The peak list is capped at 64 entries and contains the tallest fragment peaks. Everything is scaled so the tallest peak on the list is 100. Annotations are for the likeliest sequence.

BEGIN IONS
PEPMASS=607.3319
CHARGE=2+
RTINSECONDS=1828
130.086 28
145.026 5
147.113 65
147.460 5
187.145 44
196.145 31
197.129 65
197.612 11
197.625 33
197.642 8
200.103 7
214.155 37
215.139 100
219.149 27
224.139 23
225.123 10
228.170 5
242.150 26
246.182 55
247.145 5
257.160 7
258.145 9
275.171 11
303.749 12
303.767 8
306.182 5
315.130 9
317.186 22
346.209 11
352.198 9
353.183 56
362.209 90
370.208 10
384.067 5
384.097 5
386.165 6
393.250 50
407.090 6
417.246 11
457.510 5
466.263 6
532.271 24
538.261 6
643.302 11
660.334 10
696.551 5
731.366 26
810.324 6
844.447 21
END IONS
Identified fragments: {"y1 +K": 147.11, "y2 +Q": 275.17, "y3 +A": 346.21, "y4 +A": 417.25, "y5 +D": 532.27, "y6 +Q": 660.33, "y7 +A": 731.37, "y8 +L": 844.45, "b2 +QL": 242.15, "b3 +Q": 370.21, "y1-NH3": 130.09, "y2-H2O": 257.16, "y2-NH3": 258.15, "y6-NH3": 643.30, "b2-H2O": 224.14, "b2-NH3": 225.12, "b3-H2O": 352.20, "b3-NH3": 353.18, "b4-NH3": 466.26, "a2": 214.16, "internal AQD": 315.13, "internal AQDA": 386.17}
Sequences that fit:
- QLQLAQDAAQK, probability 0.99
Modified residues: none
Calculated monoisotopic mass: 1212.6463 Da
Mass error: +2.5 ppm
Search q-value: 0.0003
Species: Equus caballus

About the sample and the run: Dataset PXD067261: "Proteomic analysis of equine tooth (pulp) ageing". The specimen is from Equus caballus. Recorded for this sample: material: dental pulp of cheek tooth; extract: guanidine hydrochloride extract. Digestion was done with trypsin. These spectra were measured on Q Exactive HF.